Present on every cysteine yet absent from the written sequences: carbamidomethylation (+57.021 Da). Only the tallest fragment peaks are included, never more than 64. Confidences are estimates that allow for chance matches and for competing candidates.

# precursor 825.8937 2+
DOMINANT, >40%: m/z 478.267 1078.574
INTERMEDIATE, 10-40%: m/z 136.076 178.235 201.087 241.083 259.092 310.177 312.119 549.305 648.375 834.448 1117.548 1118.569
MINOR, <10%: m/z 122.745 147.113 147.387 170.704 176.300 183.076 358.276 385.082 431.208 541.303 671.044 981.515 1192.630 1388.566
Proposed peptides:
1. EAEENPFWVAPAYK (0.99)
Chemical formula: C78H107N17O23 | Calculated mass: 1649.7726 Da | Error: +0.2 ppm | Share of listed intensity explained: 76% | Cleavages seen: 10 of 13 | Order not fixed by the main ion series: E1-A2, P11-A12
Labelled peaks: 136.076 is imm. Y | 147.113 is y_1 | 183.076 is b_2-H2O | 201.087 is b_2 | 241.083 is int. EE-H2O | 259.092 is int. EE | 310.177 is y_2 | 312.119 is b_3-H2O | 431.208 is int. PFW | 478.267 is y_4 | 549.305 is y_5 | 648.375 is y_6 | 834.448 is y_7 | 981.515 is y_8 | 1078.574 is y_9 | 1192.630 is y_10

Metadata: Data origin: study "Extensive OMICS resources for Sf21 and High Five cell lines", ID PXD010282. Species in the dataset: Spodoptera frugiperda and Trichoplusia ni. Sample conditions: strain: High Five; material: cells; extract: tryptic peptides, high pH reversed-phase prefractionated; method: MaxQuant Andromeda peak list, HCD FTMS. Proteins were subjected to digestion with trypsin. Multiply charged fragments may be listed at their singly charged m/z, since the data were charge-deconvoluted.